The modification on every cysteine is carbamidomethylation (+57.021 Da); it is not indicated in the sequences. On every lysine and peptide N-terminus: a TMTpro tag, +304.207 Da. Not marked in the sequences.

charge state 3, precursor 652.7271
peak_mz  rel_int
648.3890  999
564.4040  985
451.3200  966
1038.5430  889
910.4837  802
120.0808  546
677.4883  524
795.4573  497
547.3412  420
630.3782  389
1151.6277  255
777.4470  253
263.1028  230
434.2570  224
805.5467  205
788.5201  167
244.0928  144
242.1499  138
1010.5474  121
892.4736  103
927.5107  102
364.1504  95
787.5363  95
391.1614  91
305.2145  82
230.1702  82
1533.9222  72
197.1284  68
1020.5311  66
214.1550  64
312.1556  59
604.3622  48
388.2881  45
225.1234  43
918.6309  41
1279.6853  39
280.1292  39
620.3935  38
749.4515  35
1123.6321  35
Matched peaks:
* 451.3200 = y1
* 564.4040 = y2
* 677.4883 = y3
* 805.5467 = y4
* 918.6309 = y5
* 434.2570 = b1
* 547.3412 = b2
* 648.3890 = b3
* 795.4573 = b4
* 910.4837 = b5
* 1038.5430 = b6
* 1151.6277 = b7
* 1279.6853 = b8
* 787.5363 = y4-H2O
* 788.5201 = y4-NH3
* 630.3782 = b3-H2O
* 777.4470 = b4-H2O
* 892.4736 = b5-H2O
* 1020.5311 = b6-H2O
* 620.3935 = a3
* 1010.5474 = a6
* 1123.6321 = a7
* 214.1550 = int. QL-CO
* 242.1499 = int. QL
* 244.0928 = int. DQ
* 263.1028 = int. FD
* 364.1504 = int. TFD
* 391.1614 = int. FDQ
* 120.0808 = imm F
* 305.2145 = intact tag
Suggested sequence: ELTFDQLQLLK
Confidence: very high, 99%
Other possibilities: none
Modifications: only the fixed ones | Explained intensity: 94% | Bonds covered: 10 of 10 | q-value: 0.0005 | Measured neutral mass: 1955.159 Da | Order not shown by the fragments: none

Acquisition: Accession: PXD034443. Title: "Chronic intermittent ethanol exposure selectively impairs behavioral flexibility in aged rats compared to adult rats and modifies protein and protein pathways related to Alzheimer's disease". The sample is from Rattus norvegicus. Conditions of this sample: material: hippocampus; time: young adult (8 weeks old at start); tmt mix: ethanol gavage and water gavage rats; fraction: 8. The enzyme used for digestion was trypsin. Spectrometer: Q Exactive HF.